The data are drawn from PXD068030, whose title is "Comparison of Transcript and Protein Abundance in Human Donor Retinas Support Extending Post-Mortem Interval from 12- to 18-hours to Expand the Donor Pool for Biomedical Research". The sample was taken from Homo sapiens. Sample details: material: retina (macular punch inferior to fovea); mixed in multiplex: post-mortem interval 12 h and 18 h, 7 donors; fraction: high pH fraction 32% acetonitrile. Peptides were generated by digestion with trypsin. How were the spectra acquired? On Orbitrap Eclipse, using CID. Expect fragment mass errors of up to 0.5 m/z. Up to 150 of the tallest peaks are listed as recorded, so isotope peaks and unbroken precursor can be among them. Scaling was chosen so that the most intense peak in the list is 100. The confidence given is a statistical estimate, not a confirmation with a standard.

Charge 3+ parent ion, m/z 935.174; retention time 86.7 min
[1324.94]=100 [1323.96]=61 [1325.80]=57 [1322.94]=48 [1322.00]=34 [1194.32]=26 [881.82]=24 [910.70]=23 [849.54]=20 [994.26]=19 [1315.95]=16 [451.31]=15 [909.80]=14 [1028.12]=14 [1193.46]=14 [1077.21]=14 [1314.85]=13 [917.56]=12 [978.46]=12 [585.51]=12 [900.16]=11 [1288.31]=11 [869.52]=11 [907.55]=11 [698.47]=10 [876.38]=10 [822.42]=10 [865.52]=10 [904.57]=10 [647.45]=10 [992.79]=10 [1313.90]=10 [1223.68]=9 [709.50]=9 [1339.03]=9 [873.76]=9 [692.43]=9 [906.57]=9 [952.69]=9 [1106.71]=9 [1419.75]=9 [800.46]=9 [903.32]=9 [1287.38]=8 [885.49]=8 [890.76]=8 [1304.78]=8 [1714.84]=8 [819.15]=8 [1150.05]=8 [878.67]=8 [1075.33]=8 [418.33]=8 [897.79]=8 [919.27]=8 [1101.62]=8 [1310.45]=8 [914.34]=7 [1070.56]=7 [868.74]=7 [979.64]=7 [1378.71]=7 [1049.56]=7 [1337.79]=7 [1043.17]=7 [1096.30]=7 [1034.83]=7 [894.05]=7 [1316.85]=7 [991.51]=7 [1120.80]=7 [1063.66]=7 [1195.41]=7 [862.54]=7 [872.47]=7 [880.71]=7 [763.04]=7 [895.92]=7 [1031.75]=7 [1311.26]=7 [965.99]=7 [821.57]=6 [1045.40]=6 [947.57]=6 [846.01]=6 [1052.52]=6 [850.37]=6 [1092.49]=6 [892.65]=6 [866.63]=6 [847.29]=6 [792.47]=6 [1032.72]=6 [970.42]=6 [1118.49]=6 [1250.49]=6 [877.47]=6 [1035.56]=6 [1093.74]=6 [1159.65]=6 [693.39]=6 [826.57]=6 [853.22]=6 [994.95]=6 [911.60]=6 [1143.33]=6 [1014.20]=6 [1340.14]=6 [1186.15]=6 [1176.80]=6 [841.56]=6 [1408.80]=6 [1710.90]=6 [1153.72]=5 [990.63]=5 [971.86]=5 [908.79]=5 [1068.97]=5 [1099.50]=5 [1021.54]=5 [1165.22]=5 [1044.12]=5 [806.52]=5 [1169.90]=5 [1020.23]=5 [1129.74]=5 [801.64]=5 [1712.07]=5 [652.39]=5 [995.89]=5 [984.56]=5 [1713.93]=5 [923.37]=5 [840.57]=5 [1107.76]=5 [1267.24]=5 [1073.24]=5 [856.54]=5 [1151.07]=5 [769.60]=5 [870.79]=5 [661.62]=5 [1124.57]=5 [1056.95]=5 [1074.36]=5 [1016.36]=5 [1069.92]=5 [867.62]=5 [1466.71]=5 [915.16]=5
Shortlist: {"[TMTpro]-LSSSGIWANTSPEAELFPALRPR": 0.90}
Molecular formula: C120[13C]7H200N32[15N]2O37
Monoisotopic mass: 2802.4989 Da
Matched intensity: 11%
Protein's organism: Homo sapiens
Residues the ladder does not order: S2-I6, A8-T10, P12-E13, A14-L16, P18-R23
What each peak is: b1 418.33; y10++ 585.51; y6-NH3 692.43; y12++ 698.47; y6 709.50; b6 or y15++ 849.54; y7 856.54; y17++ 978.46; b7 1035.56; b8 or y20++ 1106.71; y22++ 1193.46; b10-NH3 1304.78; b10 1322.00; b11 1408.80